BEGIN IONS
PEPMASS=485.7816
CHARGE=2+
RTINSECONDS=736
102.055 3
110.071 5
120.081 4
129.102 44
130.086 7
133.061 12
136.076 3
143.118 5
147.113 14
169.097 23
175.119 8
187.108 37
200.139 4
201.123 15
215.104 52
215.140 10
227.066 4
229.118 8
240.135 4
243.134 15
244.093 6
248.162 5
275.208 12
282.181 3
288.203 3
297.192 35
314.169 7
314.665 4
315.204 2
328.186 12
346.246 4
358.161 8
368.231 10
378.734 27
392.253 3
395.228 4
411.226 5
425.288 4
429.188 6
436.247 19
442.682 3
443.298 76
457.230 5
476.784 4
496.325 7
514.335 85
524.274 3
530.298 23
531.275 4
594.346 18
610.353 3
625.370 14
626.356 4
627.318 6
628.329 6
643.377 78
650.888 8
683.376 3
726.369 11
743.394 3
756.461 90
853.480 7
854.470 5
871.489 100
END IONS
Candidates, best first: {"VDLEAPAKK": 0.99}
Modified residues: none; Elemental formula: C43H75N11O14; Theoretical neutral mass: 969.5495 Da; Matched intensity: 83%; Bond coverage: 8 of 8; Termini: one end was not made by the enzyme; Order taken from the database: none
Assignments: 102.055 -> immonium E, 129.102 -> y1-18, 130.086 -> y1-17, 147.113 -> y1, 169.097 -> int AP, 187.108 -> a2, 200.139 -> int AK, 201.123 -> int DL-28, 215.104 -> b2, 215.140 -> int LE-28, 229.118 -> int DL, 240.135 -> int APA, 243.134 -> int LE, 275.208 -> y2, 297.192 -> int PAK, 314.169 -> int LEA, 328.186 -> b3, 346.246 -> y3, 358.161 -> int DLE, 368.231 -> int APAK, 378.734 -> y7^2, 411.226 -> int LEAP, 425.288 -> y4-18, 436.247 -> y8^2, 443.298 -> y4, 457.230 -> b4, 514.335 -> y5, 625.370 -> y6-18, 626.356 -> y6-17, 643.377 -> y6, 756.461 -> y7, 853.480 -> y8-18, 854.470 -> y8-17, 871.489 -> y8

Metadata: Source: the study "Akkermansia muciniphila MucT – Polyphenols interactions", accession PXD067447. The sample material stems from Akkermansia muciniphila ATCC BAA-835. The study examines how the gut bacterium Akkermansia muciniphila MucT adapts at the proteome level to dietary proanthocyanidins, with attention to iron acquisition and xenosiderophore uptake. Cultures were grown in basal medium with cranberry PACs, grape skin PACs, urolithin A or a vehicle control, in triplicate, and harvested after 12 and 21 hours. Recorded for this sample: strain: MucT (ATCC BAA-835); material: cells; medium: basal medium; treatment: vehicle control; time: 12 h. Protease: trypsin. Fragmentation: HCD; instrument: Orbitrap Exploris 480.